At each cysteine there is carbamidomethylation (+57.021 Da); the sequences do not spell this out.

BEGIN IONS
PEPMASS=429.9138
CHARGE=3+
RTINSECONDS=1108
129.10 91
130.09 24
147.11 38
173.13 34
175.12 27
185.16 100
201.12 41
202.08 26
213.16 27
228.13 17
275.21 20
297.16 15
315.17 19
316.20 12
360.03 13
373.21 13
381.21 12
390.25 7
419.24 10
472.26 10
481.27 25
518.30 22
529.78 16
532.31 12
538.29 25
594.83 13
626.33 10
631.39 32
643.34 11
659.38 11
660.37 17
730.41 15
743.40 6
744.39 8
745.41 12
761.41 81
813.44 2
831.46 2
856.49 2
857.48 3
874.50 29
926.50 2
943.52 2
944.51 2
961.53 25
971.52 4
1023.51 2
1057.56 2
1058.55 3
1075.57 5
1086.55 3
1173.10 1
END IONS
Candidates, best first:
1. VLNSLTQQEKK, secure, 99%
Chemical formula: C55H98N16O19
Error: +0.1 ppm
From protein: Golgi-specific brefeldin A-resistance guanine nucleotide exchange factor 1 (GBF1, Q92538)
Position in protein: 597-607
Taxon: Homo sapiens
Neutral mass: 1286.720 Da
Residues whose order the peaks leave open: Q8-E9
Explained peaks: 147.11 = y1, 275.21 = y2, 532.31 = y4, 660.37 = y5, 761.41 = y6, 381.21 = y6 2+, 874.50 = y7, 961.53 = y8, 481.27 = y8 2+, 1075.57 = y9, 538.29 = y9 2+, 594.83 = y10 2+, 213.16 = b2, 129.10 = y1-H2O, 130.09 = y1-NH3, 643.34 = y5-NH3, 743.40 = y6-H2O, 744.39 = y6-NH3, 856.49 = y7-H2O, 943.52 = y8-H2O, 944.51 = y8-NH3, 472.26 = y8-H2O 2+, 1057.56 = y9-H2O, 1058.55 = y9-NH3, 529.78 = y9-NH3 2+, 185.16 = a2, 173.13 = int(SL-CO), 201.12 = int(SL), 202.08 = int(NS), 228.13 = int(LN), 297.16 = int(LNS-H2O), 315.17 = int(LNS)

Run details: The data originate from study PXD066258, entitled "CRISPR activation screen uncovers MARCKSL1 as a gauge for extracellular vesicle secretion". Organism of origin: Homo sapiens. For digestion, trypsin was used. Fragmentation mode: HCD.